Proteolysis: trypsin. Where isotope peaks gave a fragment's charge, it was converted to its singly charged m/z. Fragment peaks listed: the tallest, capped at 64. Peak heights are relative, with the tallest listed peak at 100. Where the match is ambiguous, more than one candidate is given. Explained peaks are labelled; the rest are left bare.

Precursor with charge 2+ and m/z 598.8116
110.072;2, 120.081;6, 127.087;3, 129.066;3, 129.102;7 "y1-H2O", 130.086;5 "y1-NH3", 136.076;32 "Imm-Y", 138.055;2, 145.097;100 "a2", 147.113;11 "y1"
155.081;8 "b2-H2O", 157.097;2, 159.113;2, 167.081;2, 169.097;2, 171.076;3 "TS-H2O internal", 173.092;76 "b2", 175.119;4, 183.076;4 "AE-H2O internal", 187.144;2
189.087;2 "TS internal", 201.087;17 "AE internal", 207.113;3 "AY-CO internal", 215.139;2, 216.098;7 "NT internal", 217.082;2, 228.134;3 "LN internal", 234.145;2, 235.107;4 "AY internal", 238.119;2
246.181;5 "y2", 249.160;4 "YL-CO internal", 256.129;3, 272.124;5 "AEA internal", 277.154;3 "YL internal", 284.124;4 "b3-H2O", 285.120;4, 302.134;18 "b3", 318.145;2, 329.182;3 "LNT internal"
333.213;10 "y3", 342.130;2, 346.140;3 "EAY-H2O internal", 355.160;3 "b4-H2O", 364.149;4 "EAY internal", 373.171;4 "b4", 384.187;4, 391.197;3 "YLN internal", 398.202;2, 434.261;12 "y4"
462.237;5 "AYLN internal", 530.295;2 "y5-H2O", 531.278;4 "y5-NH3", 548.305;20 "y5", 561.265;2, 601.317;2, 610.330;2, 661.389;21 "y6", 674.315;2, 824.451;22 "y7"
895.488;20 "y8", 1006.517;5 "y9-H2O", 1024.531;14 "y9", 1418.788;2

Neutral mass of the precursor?
Evaluating 2 × (m/z − 1.00728) gives 1195.609 Da.

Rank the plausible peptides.
TAEAYLNTSVK
Probability: 0.99

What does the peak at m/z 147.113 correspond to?
Ion y1 is the peak at m/z 147.113: the last residue (K), charge 1+.

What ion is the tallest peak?
m/z 145.097 is identified as a2, representing the first 2 residues (TA), charge 1+, minus CO.